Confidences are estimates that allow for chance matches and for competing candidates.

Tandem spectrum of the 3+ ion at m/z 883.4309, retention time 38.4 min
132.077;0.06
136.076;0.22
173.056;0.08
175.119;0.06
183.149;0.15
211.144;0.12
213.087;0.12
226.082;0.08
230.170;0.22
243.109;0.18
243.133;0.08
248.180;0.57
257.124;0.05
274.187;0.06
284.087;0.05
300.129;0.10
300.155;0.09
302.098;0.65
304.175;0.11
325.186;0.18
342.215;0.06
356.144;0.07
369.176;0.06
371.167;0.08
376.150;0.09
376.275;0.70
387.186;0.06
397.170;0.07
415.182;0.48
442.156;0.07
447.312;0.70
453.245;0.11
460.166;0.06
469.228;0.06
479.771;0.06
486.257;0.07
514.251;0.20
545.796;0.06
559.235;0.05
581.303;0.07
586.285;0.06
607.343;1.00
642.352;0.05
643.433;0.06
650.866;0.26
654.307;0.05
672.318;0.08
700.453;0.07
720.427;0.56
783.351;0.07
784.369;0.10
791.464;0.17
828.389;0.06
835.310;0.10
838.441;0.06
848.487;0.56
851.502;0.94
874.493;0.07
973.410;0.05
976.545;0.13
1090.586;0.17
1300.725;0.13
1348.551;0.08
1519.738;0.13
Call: DGELVGTEGDPDYPINQGALC(+57.02)AK(+229.16)
Match probability: 0.99
Modifications: carbamidomethylation on C21 and a TMT 6/10/11-plex tag on K23
Formula: C110[13C]4H179N28[15N]O41S
Calculated mass: 2647.2639 Da
Precursor mass error: +2.6 ppm
Bond coverage: 15 of 22
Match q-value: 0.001
Residues the ladder does not order: D1-G2, G6-T7, E8-D10, P11-Y13, P14-I15
Peaks accounted for: immonium Y 136.076, b2 173.056, PI-CO internal 183.149, PI internal 211.144, DP internal 213.087, tag ion 230.170, NQ internal 243.109, EL internal 243.133, QGA internal 257.124, b3-H2O 284.087, NQG internal 300.129, GEL internal 300.155, b3 302.098, y3++ 304.175, PIN internal 325.186, NQGA internal 371.167, PDY internal 376.150, y1 376.275, a4 387.186, b4-H2O 397.170, b4 415.182, y2 447.312, PINQ internal 453.245, a5 486.257, b5 514.251, y8++ 545.796, PINQGA internal 581.303, PDYPI internal 586.285, y3 607.343, y10-NH3++ 642.352, y10++ 650.866, b7-H2O 654.307, b7 672.318, y4 720.427, b8-H2O 783.351, y5 791.464, y13++ 838.441, y6 848.487, b10 973.410, y7 976.545, y8 1090.586, y10 1300.725, b13 1348.551

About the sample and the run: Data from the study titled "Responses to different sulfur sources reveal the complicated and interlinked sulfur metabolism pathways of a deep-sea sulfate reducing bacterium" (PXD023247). Taxon: Oceanidesulfovibrio marinus. Conditions of this sample: run type: fraction series; strain: CS1; material: cells. The proteins underwent trypsin digestion. The measurements used Q Exactive Plus as the mass spectrometer and HCD for fragmentation.